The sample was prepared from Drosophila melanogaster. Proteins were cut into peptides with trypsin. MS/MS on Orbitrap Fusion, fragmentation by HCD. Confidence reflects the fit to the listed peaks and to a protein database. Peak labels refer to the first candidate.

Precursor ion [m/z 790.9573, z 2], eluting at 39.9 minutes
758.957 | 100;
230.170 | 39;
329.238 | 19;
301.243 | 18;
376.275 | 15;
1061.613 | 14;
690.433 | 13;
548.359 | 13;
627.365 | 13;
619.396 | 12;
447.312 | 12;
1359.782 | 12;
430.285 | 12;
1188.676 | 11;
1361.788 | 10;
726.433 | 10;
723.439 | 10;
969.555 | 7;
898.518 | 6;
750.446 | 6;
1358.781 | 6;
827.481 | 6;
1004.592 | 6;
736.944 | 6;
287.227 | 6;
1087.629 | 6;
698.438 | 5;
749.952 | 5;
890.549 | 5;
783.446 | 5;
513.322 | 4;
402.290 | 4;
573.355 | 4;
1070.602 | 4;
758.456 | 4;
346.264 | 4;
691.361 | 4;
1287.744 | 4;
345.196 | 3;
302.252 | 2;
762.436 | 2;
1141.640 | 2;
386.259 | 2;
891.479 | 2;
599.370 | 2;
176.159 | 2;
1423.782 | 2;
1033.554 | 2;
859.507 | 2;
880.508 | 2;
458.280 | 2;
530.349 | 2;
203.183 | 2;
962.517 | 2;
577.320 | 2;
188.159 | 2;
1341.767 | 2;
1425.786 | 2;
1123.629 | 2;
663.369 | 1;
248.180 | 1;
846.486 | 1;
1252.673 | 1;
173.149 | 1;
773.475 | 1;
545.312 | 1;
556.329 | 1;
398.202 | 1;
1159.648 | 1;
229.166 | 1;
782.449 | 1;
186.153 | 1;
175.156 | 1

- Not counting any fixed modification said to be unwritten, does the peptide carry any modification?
  Yes, the peptide bears a TMT 6/10/11-plex tag on the N-terminus, oxidation on M3 and a TMT 6/10/11-plex tag on K11.

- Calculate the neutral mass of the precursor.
  1579.900 Da, i.e. (m/z − 1.00728) × 2.

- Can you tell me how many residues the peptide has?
  11 residues.

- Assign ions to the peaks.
  376.275 y1 +K(tmt), 447.312 y2 +A, 548.359 y3 +T, 619.396 y4 +A, 690.433 y5 +A, 890.549 y7 +VT, 1004.592 y8 +N, 1252.673 y10 +TM(ox), 329.238 b1 +(tmt)-V, 430.285 b2 +T, 577.320 b3 +M(ox), 691.361 b4 +N, 891.479 b6 +VT, 962.517 b7 +A, 1033.554 b8 +A, 530.349 y3-H2O, 773.475 y6-H2O, 1087.629 y9-CH4SO, 1188.676 y10-CH4SO, 513.322 b3-CH4SO, 627.365 b4-CH4SO, 726.433 b5-CH4SO, 827.481 b6-CH4SO, 898.518 b7-CH4SO, 969.555 b8-CH4SO, 1070.602 b9-CH4SO, 1141.640 b10-CH4SO, 301.243 a1, 402.290 a2, 663.369 a4, 758.957 precursor-CH4SO^2, 782.449 precursor-NH3^2, 230.170 whole tag

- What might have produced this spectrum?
  (tmt)-VTM(ox)NVTAATAK(tmt) (confidence 99%)

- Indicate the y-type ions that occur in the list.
  y1, y2, y3, y4, y5, y7, y8 and y10.

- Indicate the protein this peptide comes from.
  Rhea, isoform B (rhea, Q9VSL8), residues 2188 to 2198.

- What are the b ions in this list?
  b1, b2, b3, b4, b6, b7 and b8.